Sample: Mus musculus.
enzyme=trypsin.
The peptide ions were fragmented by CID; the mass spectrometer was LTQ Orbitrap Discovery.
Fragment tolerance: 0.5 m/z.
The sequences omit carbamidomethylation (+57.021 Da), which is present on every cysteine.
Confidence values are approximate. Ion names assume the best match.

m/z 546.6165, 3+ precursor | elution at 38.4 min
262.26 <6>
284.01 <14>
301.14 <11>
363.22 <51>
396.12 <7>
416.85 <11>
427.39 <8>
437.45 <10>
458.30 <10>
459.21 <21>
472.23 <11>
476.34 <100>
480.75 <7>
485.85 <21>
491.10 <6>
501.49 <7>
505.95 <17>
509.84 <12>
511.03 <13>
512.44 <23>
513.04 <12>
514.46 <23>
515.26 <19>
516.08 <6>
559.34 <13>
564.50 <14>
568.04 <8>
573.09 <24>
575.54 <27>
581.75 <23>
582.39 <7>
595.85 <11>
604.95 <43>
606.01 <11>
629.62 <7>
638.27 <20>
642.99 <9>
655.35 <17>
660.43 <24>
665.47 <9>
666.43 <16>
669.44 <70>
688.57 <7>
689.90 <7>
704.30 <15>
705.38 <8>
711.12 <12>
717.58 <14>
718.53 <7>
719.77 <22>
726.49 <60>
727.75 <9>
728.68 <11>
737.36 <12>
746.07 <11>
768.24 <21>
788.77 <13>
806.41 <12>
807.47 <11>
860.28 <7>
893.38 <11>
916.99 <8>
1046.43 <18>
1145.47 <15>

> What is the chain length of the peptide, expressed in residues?
Residues: 13.

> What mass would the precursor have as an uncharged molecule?
The calculation (m/z − 1.00728) × 3 returns 1636.828 Da.

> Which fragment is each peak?
262.26: y2, 363.22: y3, 476.34: y4, 575.54: y5, 704.30: y6, 416.85: y7^2, 480.75: y8^2, 604.95: y10^2, 669.44: y11^2, 726.49: y12^2, 301.14: b2, 806.41: b6, 581.75: b9^2, 638.27: b10^2, 458.30: y4-H2O, 660.43: y11-H2O^2 or b5-H2O, 705.38: y6 isotope

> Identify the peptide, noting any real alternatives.
1) WNETFQKEVLTSR 99%